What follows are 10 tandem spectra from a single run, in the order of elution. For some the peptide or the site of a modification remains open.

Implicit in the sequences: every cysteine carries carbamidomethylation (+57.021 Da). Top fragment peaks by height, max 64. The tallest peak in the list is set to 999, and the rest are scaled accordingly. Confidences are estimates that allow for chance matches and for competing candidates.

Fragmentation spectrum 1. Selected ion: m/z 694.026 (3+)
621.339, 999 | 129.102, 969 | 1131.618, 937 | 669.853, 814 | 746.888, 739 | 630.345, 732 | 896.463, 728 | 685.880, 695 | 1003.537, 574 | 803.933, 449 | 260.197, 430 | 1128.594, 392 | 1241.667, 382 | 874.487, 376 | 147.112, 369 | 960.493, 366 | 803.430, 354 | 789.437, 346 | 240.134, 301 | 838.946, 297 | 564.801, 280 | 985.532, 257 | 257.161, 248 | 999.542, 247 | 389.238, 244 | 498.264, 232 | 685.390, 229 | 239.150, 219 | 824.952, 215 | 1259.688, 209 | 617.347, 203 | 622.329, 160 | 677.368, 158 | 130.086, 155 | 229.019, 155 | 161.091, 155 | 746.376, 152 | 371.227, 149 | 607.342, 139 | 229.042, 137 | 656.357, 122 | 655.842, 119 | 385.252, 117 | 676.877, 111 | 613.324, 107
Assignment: KTRSSRHTQGAQPGLADQAA - good
Explained intensity: 25%; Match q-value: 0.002; Species: Homo sapiens; Observed mass: 2079.056 Da
Fragment matches: b12++ 669.853; b14++ 746.888; b17++ 896.463; b15++ 13C 803.933; b18++ 960.493; b15++ 803.430; b16++ 838.946; y2 161.091

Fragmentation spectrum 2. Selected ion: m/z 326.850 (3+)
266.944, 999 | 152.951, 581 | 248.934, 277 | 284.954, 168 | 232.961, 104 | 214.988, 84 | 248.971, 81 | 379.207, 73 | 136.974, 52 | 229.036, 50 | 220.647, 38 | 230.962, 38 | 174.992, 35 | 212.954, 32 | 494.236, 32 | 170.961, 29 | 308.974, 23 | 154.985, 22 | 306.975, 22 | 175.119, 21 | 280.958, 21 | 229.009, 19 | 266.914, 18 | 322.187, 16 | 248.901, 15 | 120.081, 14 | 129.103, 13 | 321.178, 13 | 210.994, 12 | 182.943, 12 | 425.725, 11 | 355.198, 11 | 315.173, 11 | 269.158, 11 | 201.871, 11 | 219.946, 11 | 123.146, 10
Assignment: KKDLDGFR - good
Explained intensity: 7%; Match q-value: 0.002; Species: Homo sapiens; Observed mass: 977.528 Da
Fragment matches: y3 379.207; y4 494.236; y1 175.119; y2 322.187; imm(F) 120.081; b2++ 129.103; prec-NH3+++ 321.178; y7++ 425.725; b3-NH3 355.198

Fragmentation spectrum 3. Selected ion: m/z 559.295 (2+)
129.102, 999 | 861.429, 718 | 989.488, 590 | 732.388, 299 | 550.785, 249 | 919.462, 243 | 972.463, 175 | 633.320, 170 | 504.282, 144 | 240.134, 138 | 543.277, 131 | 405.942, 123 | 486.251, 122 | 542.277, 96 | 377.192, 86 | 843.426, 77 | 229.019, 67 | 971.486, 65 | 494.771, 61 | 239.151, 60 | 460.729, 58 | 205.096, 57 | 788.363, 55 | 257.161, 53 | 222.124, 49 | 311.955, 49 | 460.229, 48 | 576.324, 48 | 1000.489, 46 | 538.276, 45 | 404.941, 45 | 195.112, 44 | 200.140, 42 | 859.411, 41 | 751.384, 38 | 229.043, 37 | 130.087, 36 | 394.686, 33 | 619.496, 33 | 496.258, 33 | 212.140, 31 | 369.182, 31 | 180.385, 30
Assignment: KQEVESLRE - firm
Explained intensity: 49%; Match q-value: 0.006; Species: Homo sapiens; Observed mass: 1116.575 Da
Fragment matches: y7 861.429; y8 989.488; y6 732.388; prec-NH3++ 550.785; y8-NH3 972.463; y5 633.320; y4 504.282; b2-NH3 240.134; y7-H2O 843.426; y8-H2O 971.486; b2-H2O 239.151; b2 257.161; b3-NH3 369.182

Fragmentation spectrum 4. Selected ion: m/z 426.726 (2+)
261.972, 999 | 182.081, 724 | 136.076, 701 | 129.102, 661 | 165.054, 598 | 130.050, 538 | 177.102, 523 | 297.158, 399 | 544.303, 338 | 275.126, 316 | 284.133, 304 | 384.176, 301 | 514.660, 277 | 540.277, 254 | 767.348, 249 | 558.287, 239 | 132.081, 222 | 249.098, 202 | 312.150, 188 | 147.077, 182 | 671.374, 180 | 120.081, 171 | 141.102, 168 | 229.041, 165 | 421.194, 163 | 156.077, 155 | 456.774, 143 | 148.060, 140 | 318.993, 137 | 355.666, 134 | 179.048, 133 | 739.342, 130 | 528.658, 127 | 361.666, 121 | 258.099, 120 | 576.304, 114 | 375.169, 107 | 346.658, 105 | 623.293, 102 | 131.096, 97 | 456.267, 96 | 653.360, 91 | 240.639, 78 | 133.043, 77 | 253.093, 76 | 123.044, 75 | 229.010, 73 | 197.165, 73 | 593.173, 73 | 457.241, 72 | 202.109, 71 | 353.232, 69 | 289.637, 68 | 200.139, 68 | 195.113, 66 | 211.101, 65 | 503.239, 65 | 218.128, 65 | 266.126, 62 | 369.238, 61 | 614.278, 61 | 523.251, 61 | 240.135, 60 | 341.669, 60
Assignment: no reliable match
Observed mass: 851.437 Da

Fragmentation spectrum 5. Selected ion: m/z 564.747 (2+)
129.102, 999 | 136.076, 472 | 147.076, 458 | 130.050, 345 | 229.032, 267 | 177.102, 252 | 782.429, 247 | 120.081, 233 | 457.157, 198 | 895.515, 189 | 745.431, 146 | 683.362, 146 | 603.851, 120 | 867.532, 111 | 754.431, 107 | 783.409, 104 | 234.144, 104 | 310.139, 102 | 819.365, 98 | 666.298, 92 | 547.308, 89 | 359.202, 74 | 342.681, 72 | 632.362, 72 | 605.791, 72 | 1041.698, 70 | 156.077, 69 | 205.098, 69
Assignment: KFPDEDSYQ - fair
Observed mass: 1127.479 Da
Fragment matches: imm(Y) 136.076; y1 147.076; y1-NH3 130.050; imm(F) 120.081; internal PDED 457.157; y2 310.139; b7 819.365

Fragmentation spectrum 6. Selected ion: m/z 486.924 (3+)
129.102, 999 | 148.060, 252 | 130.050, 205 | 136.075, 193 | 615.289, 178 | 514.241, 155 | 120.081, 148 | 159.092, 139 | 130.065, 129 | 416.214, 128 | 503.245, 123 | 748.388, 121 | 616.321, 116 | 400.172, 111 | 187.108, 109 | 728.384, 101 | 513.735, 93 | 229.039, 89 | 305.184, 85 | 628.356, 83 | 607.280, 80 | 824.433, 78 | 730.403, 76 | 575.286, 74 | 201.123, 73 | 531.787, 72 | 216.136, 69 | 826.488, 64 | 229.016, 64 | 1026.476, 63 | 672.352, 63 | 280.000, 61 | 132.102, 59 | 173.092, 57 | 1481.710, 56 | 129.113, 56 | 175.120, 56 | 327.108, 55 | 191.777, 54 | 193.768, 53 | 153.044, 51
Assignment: KSFDHLISDTKAP - good
Explained intensity: 13%; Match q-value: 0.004; Species: Homo sapiens; Observed mass: 1457.750 Da
Fragment matches: b5 615.289; imm(F) 120.081; y2 187.108; b7-NH3 824.433; b2 216.136; b12++ 672.352

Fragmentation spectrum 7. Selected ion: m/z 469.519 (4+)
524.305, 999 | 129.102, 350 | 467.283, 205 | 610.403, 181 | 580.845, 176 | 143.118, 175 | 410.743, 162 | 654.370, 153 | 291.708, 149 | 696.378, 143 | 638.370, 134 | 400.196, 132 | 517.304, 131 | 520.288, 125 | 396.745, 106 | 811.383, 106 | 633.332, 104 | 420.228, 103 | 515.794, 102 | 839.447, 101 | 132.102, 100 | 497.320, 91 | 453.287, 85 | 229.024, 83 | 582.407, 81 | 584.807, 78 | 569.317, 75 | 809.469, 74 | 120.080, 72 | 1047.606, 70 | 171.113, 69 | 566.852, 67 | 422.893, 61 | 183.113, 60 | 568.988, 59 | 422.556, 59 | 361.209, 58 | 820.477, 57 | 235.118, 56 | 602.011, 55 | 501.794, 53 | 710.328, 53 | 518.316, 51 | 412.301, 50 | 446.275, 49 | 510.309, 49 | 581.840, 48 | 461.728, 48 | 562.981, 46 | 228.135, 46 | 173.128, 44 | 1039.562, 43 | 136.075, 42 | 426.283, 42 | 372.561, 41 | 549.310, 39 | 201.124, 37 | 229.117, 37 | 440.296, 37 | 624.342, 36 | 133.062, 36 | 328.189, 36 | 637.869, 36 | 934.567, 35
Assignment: none found
Observed mass: 1874.047 Da

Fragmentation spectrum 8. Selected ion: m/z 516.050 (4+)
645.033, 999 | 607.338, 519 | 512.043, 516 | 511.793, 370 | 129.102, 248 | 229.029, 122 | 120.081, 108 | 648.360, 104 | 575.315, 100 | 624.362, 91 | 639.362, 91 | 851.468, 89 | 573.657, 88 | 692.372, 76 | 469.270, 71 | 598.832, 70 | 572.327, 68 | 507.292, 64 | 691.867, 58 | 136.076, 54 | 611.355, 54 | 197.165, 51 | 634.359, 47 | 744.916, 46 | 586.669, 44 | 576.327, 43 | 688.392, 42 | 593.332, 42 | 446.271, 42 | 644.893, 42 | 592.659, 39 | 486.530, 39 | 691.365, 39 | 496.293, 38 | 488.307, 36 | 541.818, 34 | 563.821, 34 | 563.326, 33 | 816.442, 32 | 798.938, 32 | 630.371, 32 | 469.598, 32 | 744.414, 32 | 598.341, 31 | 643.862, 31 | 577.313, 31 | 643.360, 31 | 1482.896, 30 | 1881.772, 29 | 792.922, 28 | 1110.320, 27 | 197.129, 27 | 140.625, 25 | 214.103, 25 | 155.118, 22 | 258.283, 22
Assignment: KLTALERRIEYIEARVT - good
Explained intensity: 58%; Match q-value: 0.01; Species: Homo sapiens; Observed mass: 2060.171 Da
Fragment matches: y16+++ 645.033; y15+++ 607.338; prec-NH3++++ 13C 512.043; prec-NH3++++ 511.793; y5 575.315; b6-NH3 639.362; y7 851.468; y14+++ 573.657; y11+++ 469.270; imm(Y) 136.076; y6 688.392; y4 446.271; b12+++ 496.293

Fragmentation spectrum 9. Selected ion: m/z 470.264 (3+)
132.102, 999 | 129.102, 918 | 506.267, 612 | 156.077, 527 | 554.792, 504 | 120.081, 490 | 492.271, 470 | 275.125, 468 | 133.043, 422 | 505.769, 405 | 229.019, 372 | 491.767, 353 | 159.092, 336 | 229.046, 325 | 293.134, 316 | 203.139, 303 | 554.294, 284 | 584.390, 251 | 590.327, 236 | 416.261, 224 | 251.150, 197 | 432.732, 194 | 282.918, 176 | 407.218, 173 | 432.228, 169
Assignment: KICGRTFFPVAL - good
Explained intensity: 32%; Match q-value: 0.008; Species: Homo sapiens; Observed mass: 1407.770 Da
Fragment matches: y1 132.102; imm(F) 120.081; imm(C(cam)) 133.043; b8++ 505.769; y2 203.139; b9++ 554.294; b7++ 432.228

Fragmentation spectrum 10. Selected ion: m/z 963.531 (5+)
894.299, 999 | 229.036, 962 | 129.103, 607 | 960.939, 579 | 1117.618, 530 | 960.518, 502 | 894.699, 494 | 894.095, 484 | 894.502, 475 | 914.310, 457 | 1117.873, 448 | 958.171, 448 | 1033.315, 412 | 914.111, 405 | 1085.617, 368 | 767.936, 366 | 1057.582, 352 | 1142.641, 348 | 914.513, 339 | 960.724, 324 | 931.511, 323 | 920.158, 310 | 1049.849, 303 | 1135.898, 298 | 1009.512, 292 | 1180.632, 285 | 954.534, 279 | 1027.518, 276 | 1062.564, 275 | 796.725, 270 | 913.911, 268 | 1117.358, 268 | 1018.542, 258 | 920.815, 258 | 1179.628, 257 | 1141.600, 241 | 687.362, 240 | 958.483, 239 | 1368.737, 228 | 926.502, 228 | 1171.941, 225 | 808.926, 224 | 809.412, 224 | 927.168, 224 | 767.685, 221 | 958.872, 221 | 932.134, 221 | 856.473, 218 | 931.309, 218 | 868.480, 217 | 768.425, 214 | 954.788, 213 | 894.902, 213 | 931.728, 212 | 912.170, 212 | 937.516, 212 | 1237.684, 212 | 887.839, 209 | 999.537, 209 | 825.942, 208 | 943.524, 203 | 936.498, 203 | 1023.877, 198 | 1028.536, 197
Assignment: unassigned
Observed mass: 4812.619 Da

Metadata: Sample source (organism): Homo sapiens. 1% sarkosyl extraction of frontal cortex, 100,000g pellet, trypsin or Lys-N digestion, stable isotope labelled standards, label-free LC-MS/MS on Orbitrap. Conditions of this sample: material: frontal cortex; clinical group: Alzheimer's disease. Protease used: Lys-N. The instrument was Orbitrap Eclipse, and the fragmentation method was HCD.